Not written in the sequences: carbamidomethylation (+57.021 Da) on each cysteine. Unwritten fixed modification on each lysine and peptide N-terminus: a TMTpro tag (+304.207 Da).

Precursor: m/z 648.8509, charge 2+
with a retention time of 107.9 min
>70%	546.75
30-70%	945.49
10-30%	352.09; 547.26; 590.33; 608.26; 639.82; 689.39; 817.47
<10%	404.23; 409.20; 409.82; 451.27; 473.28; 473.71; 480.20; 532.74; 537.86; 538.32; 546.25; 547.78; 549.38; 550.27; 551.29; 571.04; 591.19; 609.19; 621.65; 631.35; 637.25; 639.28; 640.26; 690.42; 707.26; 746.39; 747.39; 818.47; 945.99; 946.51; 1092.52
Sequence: DGLVGAQFW
Probability correct: 0.99
Close rivals: none found
Modified residues: only the fixed ones; Chemical formula: C55[13C]7H90N12[15N]2O16; Theoretical neutral mass: 1295.6835 Da; Share of listed intensity explained: 46%; Bond coverage: 6 of 8; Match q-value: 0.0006; Observed mass: 1295.687 Da; Termini: one end was not made by the enzyme
Annotation:
ion	m/z
y2+	352.09
y3+	480.20
y4+	551.29
b3+	590.33
y5+	608.26
y5+ isotope	609.19
p-H2O++	639.82
b4+	689.39
b4+ isotope	690.42
y6+	707.26
b5+	746.39
b6+	817.47
b6+ isotope	818.47
b7+	945.49
b8+	1092.52

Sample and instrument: Sample from Macaca mulatta. Proteins were digested with trypsin. The mass spectrometer was Orbitrap Fusion. The fragment scans are low resolution (about ±0.5 m/z).